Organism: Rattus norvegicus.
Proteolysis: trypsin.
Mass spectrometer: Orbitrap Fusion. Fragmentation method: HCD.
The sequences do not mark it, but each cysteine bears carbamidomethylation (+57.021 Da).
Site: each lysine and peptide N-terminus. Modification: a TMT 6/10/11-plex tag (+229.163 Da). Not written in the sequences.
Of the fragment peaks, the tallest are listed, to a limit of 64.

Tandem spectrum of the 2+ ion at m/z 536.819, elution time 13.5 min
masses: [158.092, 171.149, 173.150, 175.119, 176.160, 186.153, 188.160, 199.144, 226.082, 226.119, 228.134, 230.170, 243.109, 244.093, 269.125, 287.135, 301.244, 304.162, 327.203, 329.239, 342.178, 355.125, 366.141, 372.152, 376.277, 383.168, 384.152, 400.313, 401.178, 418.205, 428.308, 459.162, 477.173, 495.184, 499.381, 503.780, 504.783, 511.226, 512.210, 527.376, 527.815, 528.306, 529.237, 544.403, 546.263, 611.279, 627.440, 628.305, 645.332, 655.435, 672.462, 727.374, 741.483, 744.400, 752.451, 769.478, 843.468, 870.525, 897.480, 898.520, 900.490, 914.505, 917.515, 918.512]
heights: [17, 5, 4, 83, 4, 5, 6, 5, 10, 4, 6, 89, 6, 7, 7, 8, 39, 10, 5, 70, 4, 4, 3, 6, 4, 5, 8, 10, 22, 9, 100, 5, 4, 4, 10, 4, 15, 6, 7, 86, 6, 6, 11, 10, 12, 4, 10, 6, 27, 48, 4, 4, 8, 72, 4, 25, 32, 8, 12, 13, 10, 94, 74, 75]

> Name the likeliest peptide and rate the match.
#1 VVVQNER - 99%

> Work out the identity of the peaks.
y1-NH3: 158.092
int(VV-CO): 171.149
y1: 175.119
int(VV): 199.144
int(NE-H2O): 226.082
int(VQ): 228.134
intact tag: 230.170
int(QN): 243.109
int(NE): 244.093
y2-NH3: 287.135
a1: 301.244
y2: 304.162
int(VVQ): 327.203
b1: 329.239
int(VQN): 342.178
int(QNE): 372.152
a2: 400.313
y3-NH3: 401.178
y3: 418.205
b2: 428.308
a3: 499.381
b3: 527.376
p-H2O++: 527.815
p-NH3++: 528.306
y4-NH3: 529.237
y4: 546.263
a4: 627.440
y5-NH3: 628.305
y5: 645.332
b4: 655.435
y6-NH3: 727.374
a5: 741.483
y6: 744.400
b5-NH3: 752.451
b5: 769.478
a6: 870.525
b6: 898.520